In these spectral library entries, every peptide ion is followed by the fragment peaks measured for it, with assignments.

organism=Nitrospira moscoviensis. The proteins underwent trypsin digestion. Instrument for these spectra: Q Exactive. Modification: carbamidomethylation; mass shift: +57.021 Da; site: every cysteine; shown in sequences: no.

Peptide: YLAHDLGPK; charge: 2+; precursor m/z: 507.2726
<peaks>
{"mz": 71.069, "int": 21}
{"mz": 72.081, "int": 50}
{"mz": 72.203, "int": 52}
{"mz": 72.207, "int": 21}
{"mz": 74.061, "int": 19}
{"mz": 84.045, "int": 18}
{"mz": 84.081, "int": 113} [K-17 immonium]
{"mz": 86.097, "int": 371} [L/I immonium]
{"mz": 86.102, "int": 18}
{"mz": 101.071, "int": 24}
{"mz": 110.071, "int": 220} [H immonium]
{"mz": 112.087, "int": 26}
{"mz": 115.086, "int": 27}
{"mz": 127.086, "int": 160} [GP-28 internal]
{"mz": 129.102, "int": 114} [y1-18]
{"mz": 130.086, "int": 32} [y1-17]
{"mz": 136.075, "int": 1000} [Y immonium]
{"mz": 139.086, "int": 19}
{"mz": 141.102, "int": 34}
{"mz": 143.117, "int": 21} [LG-28 internal]
{"mz": 147.112, "int": 67} [y1]
{"mz": 155.081, "int": 37} [GP internal]
{"mz": 157.133, "int": 27}
{"mz": 158.092, "int": 17}
{"mz": 169.097, "int": 24}
{"mz": 171.112, "int": 18} [LG internal]
{"mz": 175.089, "int": 109}
{"mz": 175.118, "int": 149}
{"mz": 181.108, "int": 25} [AH-28 internal]
{"mz": 183.112, "int": 26}
{"mz": 200.138, "int": 26}
{"mz": 203.083, "int": 52}
{"mz": 209.102, "int": 75} [AH internal]
{"mz": 226.154, "int": 29} [y2-18]
{"mz": 244.165, "int": 87} [y2]
{"mz": 249.159, "int": 505} [a2]
{"mz": 253.092, "int": 55} [HD internal]
{"mz": 273.119, "int": 18}
{"mz": 277.153, "int": 129} [b2]
{"mz": 301.186, "int": 108} [y3]
{"mz": 324.129, "int": 119} [AHD internal]
{"mz": 333.681, "int": 165} [y6^2]
{"mz": 351.679, "int": 21}
{"mz": 369.199, "int": 124} [y7^2]
{"mz": 394.170, "int": 19}
{"mz": 411.243, "int": 25}
{"mz": 414.269, "int": 194} [y4]
{"mz": 423.196, "int": 41} [HDLG internal]
{"mz": 425.698, "int": 18}
{"mz": 425.744, "int": 35} [y8^2]
{"mz": 437.212, "int": 63} [LAHD internal]
{"mz": 444.255, "int": 80}
{"mz": 451.190, "int": 19}
{"mz": 494.233, "int": 81}
{"mz": 529.297, "int": 136} [y5]
{"mz": 581.311, "int": 23}
{"mz": 607.313, "int": 18}
{"mz": 625.376, "int": 28}
{"mz": 649.367, "int": 21}
{"mz": 666.354, "int": 108} [y6]
{"mz": 737.390, "int": 317} [y7]
{"mz": 740.394, "int": 27}
{"mz": 811.440, "int": 48}
{"mz": 850.464, "int": 34}
</peaks>
Reliability: 0.99

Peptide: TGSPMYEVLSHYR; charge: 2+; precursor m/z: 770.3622
<peaks>
{"mz": 110.071, "int": 355} [H immonium]
{"mz": 117.588, "int": 221}
{"mz": 120.080, "int": 355}
{"mz": 129.102, "int": 461}
{"mz": 136.074, "int": 208} [Y immonium]
{"mz": 140.469, "int": 221}
{"mz": 153.101, "int": 449}
{"mz": 153.580, "int": 284}
{"mz": 158.092, "int": 214} [y1-17]
{"mz": 158.117, "int": 875}
{"mz": 159.076, "int": 444} [b2]
{"mz": 175.118, "int": 571} [y1]
{"mz": 194.257, "int": 229}
{"mz": 200.139, "int": 246}
{"mz": 201.105, "int": 603}
{"mz": 209.051, "int": 242}
{"mz": 209.137, "int": 375}
{"mz": 229.099, "int": 559}
{"mz": 301.024, "int": 333}
{"mz": 338.178, "int": 291} [y2]
{"mz": 562.270, "int": 471} [y4]
{"mz": 574.255, "int": 279}
{"mz": 675.355, "int": 354} [y5]
{"mz": 774.416, "int": 479} [y6]
{"mz": 872.466, "int": 333}
{"mz": 903.457, "int": 691} [y7]
{"mz": 1066.507, "int": 1000}
{"mz": 1088.700, "int": 267}
{"mz": 1220.660, "int": 291}
{"mz": 1239.658, "int": 369}
</peaks>
Reliability: 0.99

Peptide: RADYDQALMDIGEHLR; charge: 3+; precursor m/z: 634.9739
<peaks>
{"mz": 132.890, "int": 140}
{"mz": 136.075, "int": 801} [Y immonium]
{"mz": 147.112, "int": 162}
{"mz": 153.595, "int": 186}
{"mz": 154.128, "int": 147}
{"mz": 157.133, "int": 123}
{"mz": 169.097, "int": 168}
{"mz": 173.127, "int": 399}
{"mz": 175.118, "int": 848} [y1]
{"mz": 186.086, "int": 126}
{"mz": 195.113, "int": 197}
{"mz": 201.122, "int": 171}
{"mz": 209.055, "int": 142}
{"mz": 243.132, "int": 147}
{"mz": 249.159, "int": 461}
{"mz": 253.056, "int": 122}
{"mz": 286.144, "int": 131}
{"mz": 288.205, "int": 157} [y2]
{"mz": 295.139, "int": 144}
{"mz": 301.056, "int": 150}
{"mz": 311.133, "int": 223} [b5^2]
{"mz": 373.114, "int": 144}
{"mz": 375.169, "int": 174} [b6^2]
{"mz": 410.205, "int": 275}
{"mz": 425.260, "int": 328} [y3]
{"mz": 439.255, "int": 296}
{"mz": 470.374, "int": 189}
{"mz": 474.369, "int": 160}
{"mz": 506.239, "int": 284} [b4]
{"mz": 508.190, "int": 160}
{"mz": 533.282, "int": 168} [y9-18^2]
{"mz": 587.284, "int": 702}
{"mz": 611.322, "int": 749} [y5]
{"mz": 621.257, "int": 811} [b5]
{"mz": 638.289, "int": 260} [b11-17^2]
{"mz": 647.293, "int": 329}
{"mz": 724.412, "int": 500} [y6]
{"mz": 725.407, "int": 189}
{"mz": 749.313, "int": 876} [b6]
{"mz": 752.387, "int": 149}
{"mz": 790.385, "int": 323}
{"mz": 792.361, "int": 476} [a7]
{"mz": 793.352, "int": 167}
{"mz": 820.357, "int": 1000} [b7]
{"mz": 839.434, "int": 790} [y7]
{"mz": 861.420, "int": 435}
{"mz": 865.471, "int": 289}
{"mz": 905.443, "int": 331} [a8]
{"mz": 912.401, "int": 231}
{"mz": 926.035, "int": 150}
{"mz": 933.440, "int": 303} [b8]
{"mz": 970.473, "int": 664} [y8]
{"mz": 989.485, "int": 173}
{"mz": 994.506, "int": 399}
{"mz": 1076.501, "int": 661}
{"mz": 1083.557, "int": 224} [y9]
{"mz": 1173.562, "int": 909}
</peaks>
Reliability: 0.99

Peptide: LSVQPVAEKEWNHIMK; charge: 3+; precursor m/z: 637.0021
<peaks>
{"mz": 147.112, "int": 370} [y1]
{"mz": 159.112, "int": 499}
{"mz": 169.096, "int": 164}
{"mz": 169.133, "int": 1000}
{"mz": 171.147, "int": 176}
{"mz": 173.128, "int": 712} [a2]
{"mz": 175.118, "int": 288}
{"mz": 183.112, "int": 182} [b2-18]
{"mz": 185.164, "int": 380}
{"mz": 187.107, "int": 282}
{"mz": 197.127, "int": 613}
{"mz": 199.180, "int": 449}
{"mz": 201.086, "int": 119}
{"mz": 201.122, "int": 605} [b2]
{"mz": 204.133, "int": 322}
{"mz": 208.107, "int": 129}
{"mz": 211.106, "int": 195}
{"mz": 213.159, "int": 270}
{"mz": 227.174, "int": 465}
{"mz": 228.133, "int": 585}
{"mz": 240.133, "int": 202}
{"mz": 268.164, "int": 270} [PVA internal]
{"mz": 278.152, "int": 660} [y2]
{"mz": 280.164, "int": 153}
{"mz": 282.180, "int": 493} [b3-18]
{"mz": 315.165, "int": 159} [SVQ internal]
{"mz": 317.217, "int": 131}
{"mz": 372.222, "int": 652}
{"mz": 373.225, "int": 852} [y3-18]
{"mz": 374.228, "int": 882}
{"mz": 391.237, "int": 222} [y3]
{"mz": 397.207, "int": 190} [PVAE internal]
{"mz": 483.242, "int": 213}
{"mz": 521.296, "int": 269}
{"mz": 528.294, "int": 256} [y4]
{"mz": 532.270, "int": 230}
{"mz": 546.267, "int": 216}
{"mz": 588.810, "int": 176}
{"mz": 598.266, "int": 165}
{"mz": 601.349, "int": 229}
{"mz": 601.784, "int": 135}
{"mz": 602.806, "int": 146}
{"mz": 643.316, "int": 313} [y10^2]
{"mz": 657.829, "int": 125}
{"mz": 668.328, "int": 129}
{"mz": 680.313, "int": 120}
{"mz": 732.867, "int": 179} [y12-17^2]
{"mz": 738.399, "int": 208}
{"mz": 741.378, "int": 730} [y12^2]
{"mz": 796.398, "int": 194} [y13-18^2]
{"mz": 796.898, "int": 568} [y13-17^2]
{"mz": 818.439, "int": 226}
{"mz": 828.418, "int": 267} [y6]
{"mz": 851.484, "int": 122}
{"mz": 895.400, "int": 154}
{"mz": 957.456, "int": 273} [y7]
{"mz": 1008.487, "int": 136}
{"mz": 1023.524, "int": 176}
{"mz": 1085.564, "int": 224}
{"mz": 1091.517, "int": 180}
{"mz": 1110.562, "int": 131}
{"mz": 1204.603, "int": 178}
{"mz": 1285.627, "int": 325} [y10]
{"mz": 1481.758, "int": 311} [y12]
</peaks>
Reliability: 0.99

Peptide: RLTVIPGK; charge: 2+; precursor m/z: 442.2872
<peaks>
{"mz": 62.194, "int": 34}
{"mz": 68.474, "int": 29}
{"mz": 69.070, "int": 36}
{"mz": 70.065, "int": 768} [P immonium]
{"mz": 72.081, "int": 94} [V immonium]
{"mz": 72.406, "int": 34}
{"mz": 72.435, "int": 138}
{"mz": 78.841, "int": 31}
{"mz": 84.076, "int": 52}
{"mz": 84.081, "int": 404} [K-17 immonium]
{"mz": 86.097, "int": 1000} [L/I immonium]
{"mz": 101.107, "int": 50} [K immonium]
{"mz": 110.071, "int": 394}
{"mz": 110.077, "int": 36}
{"mz": 114.091, "int": 86}
{"mz": 117.580, "int": 34}
{"mz": 120.080, "int": 70}
{"mz": 129.101, "int": 321} [y1-18]
{"mz": 130.086, "int": 291} [y1-17]
{"mz": 147.112, "int": 442} [y1]
{"mz": 147.793, "int": 29}
{"mz": 151.223, "int": 32}
{"mz": 155.081, "int": 134} [PG internal]
{"mz": 157.108, "int": 59}
{"mz": 157.132, "int": 216}
{"mz": 158.092, "int": 31}
{"mz": 166.060, "int": 74}
{"mz": 167.054, "int": 77}
{"mz": 168.092, "int": 30}
{"mz": 173.091, "int": 39}
{"mz": 175.118, "int": 73}
{"mz": 178.192, "int": 33}
{"mz": 185.128, "int": 43}
{"mz": 186.123, "int": 138} [y2-18]
{"mz": 195.087, "int": 85}
{"mz": 197.128, "int": 73}
{"mz": 204.133, "int": 400} [y2]
{"mz": 209.047, "int": 38}
{"mz": 211.532, "int": 38}
{"mz": 221.083, "int": 33}
{"mz": 227.861, "int": 33}
{"mz": 239.093, "int": 305}
{"mz": 244.079, "int": 33}
{"mz": 282.117, "int": 39}
{"mz": 283.175, "int": 102} [y3-18]
{"mz": 299.061, "int": 41}
{"mz": 301.016, "int": 41}
{"mz": 301.185, "int": 924} [y3]
{"mz": 317.191, "int": 46}
{"mz": 336.829, "int": 80}
{"mz": 371.238, "int": 64} [b3]
{"mz": 426.278, "int": 69}
{"mz": 436.210, "int": 40}
{"mz": 464.257, "int": 37}
{"mz": 469.321, "int": 65}
{"mz": 470.305, "int": 509} [b4]
{"mz": 513.749, "int": 52}
{"mz": 521.280, "int": 70}
{"mz": 555.316, "int": 57}
{"mz": 555.394, "int": 713} [a5]
{"mz": 566.361, "int": 51} [b5-17]
{"mz": 583.389, "int": 772} [b5]
{"mz": 608.310, "int": 92}
{"mz": 737.459, "int": 87} [b7]
</peaks>
Reliability: 0.99